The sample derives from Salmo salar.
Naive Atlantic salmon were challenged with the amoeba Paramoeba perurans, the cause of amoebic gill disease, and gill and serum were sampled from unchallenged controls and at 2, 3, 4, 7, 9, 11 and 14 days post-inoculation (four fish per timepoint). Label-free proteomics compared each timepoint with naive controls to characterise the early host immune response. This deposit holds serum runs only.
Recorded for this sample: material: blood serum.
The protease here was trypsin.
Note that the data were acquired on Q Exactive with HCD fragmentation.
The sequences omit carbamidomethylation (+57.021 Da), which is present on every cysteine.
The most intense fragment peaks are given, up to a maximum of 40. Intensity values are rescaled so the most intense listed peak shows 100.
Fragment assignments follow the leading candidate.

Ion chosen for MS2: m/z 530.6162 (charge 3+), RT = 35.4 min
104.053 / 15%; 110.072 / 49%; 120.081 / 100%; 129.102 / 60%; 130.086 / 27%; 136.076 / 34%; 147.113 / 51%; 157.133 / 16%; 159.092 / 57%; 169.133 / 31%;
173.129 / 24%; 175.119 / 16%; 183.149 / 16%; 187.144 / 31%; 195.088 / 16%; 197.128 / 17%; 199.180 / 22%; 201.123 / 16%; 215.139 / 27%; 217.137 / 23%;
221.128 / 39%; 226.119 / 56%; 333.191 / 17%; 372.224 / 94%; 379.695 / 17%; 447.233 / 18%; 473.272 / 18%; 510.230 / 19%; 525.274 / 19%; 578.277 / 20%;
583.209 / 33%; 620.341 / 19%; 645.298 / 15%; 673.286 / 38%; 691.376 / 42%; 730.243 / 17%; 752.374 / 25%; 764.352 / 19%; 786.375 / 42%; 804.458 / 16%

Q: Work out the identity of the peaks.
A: 147.113 -> y1 +K, 372.224 -> y3 +PQ, 473.272 -> y4 +T, 620.341 -> y5 +F, 691.376 -> y6 +A, 804.458 -> y7 +L, 510.230 -> b5, 786.375 -> b7 +YI, 129.102 -> y1-18, 130.086 -> y1-17, 226.119 -> int PQ, 110.072 -> imm(H), 120.081 -> imm(F), 136.076 -> imm(Y)

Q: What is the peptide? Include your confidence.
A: SVEHGYILAFTPQK (99%)
Another precursor seems to contribute: HGTDDGM(+15.99)VWMNWK/3 at m/z 531.56, with 195.088 -> b2, 333.191 -> y2, 447.233 -> y3, 578.277 -> y4, 583.209 -> b6, 730.243 -> b7, 764.352 -> y5